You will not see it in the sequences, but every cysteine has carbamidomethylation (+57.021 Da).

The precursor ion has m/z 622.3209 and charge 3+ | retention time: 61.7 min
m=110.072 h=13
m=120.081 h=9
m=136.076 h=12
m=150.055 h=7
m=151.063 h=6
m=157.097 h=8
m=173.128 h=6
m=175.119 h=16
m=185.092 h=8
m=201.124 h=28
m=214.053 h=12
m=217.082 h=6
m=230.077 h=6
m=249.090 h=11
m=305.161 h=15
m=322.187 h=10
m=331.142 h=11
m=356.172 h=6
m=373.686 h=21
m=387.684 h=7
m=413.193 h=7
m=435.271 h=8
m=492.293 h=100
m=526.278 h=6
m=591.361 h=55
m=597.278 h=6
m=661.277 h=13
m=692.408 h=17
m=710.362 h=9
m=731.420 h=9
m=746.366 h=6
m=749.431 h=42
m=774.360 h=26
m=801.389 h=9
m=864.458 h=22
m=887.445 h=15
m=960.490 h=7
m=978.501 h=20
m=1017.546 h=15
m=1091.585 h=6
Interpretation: TM[+15.9949]AFHGLLNDGTVGIFR
Est. probability: 99%
Close rivals: nothing close
Calculated mass: 1863.9302 Da; Precursor error: +5.7 ppm; Explained intensity: 85%; Backbone bonds with an ion: 12 of 16; Observed mass: 1863.941 Da; Order taken from the database: T1-M2, A3-G6
Fragment ions: immonium H 110.072, immonium F 120.081, int(VG) 157.097, int(TV-CO) 173.128, y1 175.119, b2-CH4SO 185.092, int(TV) 201.124, int(ND) 230.077, b2 249.090, y2-NH3 305.161, y2 322.187, b6(2+) 331.142, int(AFH) 356.172, b7(2+) 387.684, int(AFHG) 413.193, y3 435.271, y4 492.293, y5 591.361, b6-CH4SO 597.278, b6 661.277, y6 692.408, b7-CH4SO 710.362, y7-H2O 731.420, a7 746.366, y7 749.431, b7 774.360, y8 864.458, b8 887.445, y9-H2O 960.490, y9 978.501, y10 1091.585

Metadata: The sample is from Homo sapiens. Recorded for this sample: strain: HEK293; material: cells; fraction: 08. Digestion was done with trypsin. Fragmentation method: HCD.